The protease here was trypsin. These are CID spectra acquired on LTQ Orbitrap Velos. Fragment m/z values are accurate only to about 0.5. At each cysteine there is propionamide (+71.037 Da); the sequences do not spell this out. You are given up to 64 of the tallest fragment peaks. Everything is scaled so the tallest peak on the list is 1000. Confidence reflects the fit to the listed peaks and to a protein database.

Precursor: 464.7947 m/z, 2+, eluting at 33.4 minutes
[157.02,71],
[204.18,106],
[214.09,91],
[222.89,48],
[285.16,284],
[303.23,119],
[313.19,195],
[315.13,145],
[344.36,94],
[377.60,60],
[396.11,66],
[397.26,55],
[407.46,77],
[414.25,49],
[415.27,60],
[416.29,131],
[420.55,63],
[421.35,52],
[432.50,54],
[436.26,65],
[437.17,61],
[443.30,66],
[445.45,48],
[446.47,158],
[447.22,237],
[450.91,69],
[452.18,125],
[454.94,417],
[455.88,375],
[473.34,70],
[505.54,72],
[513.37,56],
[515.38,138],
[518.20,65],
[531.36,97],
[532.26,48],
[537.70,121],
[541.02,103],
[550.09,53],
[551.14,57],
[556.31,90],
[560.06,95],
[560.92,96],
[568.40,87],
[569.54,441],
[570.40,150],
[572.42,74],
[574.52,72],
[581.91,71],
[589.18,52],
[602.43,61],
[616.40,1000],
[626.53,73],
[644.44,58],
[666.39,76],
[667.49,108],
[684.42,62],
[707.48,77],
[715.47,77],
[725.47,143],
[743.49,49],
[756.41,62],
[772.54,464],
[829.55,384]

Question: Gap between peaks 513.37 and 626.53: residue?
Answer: The gap amounts to 113.16; the matching residue is leucine or isoleucine (L/I) at residue mass 113.08.

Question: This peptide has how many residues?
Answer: Residues: 10.

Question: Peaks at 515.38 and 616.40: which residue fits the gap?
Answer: Gap: 101.02 | Match: threonine (T) | Residue mass: 101.05

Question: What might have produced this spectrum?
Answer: VGGVTVLVGK, probability 0.99

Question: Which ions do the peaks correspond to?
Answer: 204.18 -> y2, 303.23 -> y3, 416.29 -> y4, 515.38 -> y5, 616.40 -> y6, 715.47 -> y7, 772.54 -> y8, 829.55 -> y9, 415.27 -> y9^2, 157.02 -> b2, 214.09 -> b3, 313.19 -> b4, 414.25 -> b5, 513.37 -> b6, 626.53 -> b7, 725.47 -> b8, 707.48 -> b8-18, 285.16 -> a4 or y3-18

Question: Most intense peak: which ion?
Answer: m/z 616.40 is due to y6, that is, the last 6 residues (TVLVGK), charge 1+.

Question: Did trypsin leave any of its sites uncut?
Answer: Missed cleavages: none.